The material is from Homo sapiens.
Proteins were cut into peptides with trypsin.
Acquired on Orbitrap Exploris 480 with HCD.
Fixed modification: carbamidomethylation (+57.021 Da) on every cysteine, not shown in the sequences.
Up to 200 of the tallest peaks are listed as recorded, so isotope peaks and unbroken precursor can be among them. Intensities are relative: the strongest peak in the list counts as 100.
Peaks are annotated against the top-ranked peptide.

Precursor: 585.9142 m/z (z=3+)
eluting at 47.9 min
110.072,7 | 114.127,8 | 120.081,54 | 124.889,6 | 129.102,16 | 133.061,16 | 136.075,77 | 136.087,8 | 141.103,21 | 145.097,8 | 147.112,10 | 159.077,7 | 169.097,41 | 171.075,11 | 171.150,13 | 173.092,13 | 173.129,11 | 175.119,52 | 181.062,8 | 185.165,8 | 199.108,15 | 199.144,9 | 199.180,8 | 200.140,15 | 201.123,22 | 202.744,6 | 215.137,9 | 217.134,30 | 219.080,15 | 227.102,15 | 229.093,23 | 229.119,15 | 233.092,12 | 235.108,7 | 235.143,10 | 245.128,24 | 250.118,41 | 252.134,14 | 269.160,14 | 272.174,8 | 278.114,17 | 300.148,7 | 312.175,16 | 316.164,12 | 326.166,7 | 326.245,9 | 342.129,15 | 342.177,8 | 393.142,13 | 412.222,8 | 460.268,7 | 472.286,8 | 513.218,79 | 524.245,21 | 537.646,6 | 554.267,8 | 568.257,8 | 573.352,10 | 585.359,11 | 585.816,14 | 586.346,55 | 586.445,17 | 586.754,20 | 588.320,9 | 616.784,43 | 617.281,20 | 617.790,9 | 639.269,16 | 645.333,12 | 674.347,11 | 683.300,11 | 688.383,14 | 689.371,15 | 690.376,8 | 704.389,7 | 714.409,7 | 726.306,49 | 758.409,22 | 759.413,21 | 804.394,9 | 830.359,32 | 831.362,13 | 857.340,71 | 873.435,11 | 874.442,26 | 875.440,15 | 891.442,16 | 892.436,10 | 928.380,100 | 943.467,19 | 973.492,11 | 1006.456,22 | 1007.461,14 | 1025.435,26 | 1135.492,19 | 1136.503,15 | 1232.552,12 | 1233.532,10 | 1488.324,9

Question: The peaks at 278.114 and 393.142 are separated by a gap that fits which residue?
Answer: The two peaks differ by 115.028; this matches aspartate (D), residue mass 115.027.

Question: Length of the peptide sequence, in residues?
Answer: Residue count: 14.

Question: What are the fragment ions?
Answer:
mz,ion
110.072,immonium H
136.075,immonium Y
175.119,y1
250.118,a2
278.114,b2
312.175,y2
342.129,internal PED
393.142,b3
568.257,y9(2+)
588.320,y4
616.784,y10(2+)
617.281,y10(2+) isotope
689.371,y5
690.376,y5 isotope
804.394,y6
873.435,y7-H2O
891.442,y7
1006.456,y8
1007.461,y8 isotope
1135.492,y9
1136.503,y9 isotope
1232.552,y10

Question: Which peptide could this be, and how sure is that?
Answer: NYDMPEDSDTYLHR
ID confidence: near certain
Other possibilities: none

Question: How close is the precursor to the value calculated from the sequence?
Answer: From the calculated m/z, 585.9141, an error of +0.1 ppm follows.

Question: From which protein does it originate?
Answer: ATP-dependent RNA helicase DDX39A (DDX39A, O00148), residues 360 to 373; the same sequence is also encoded elsewhere (other genes: 1).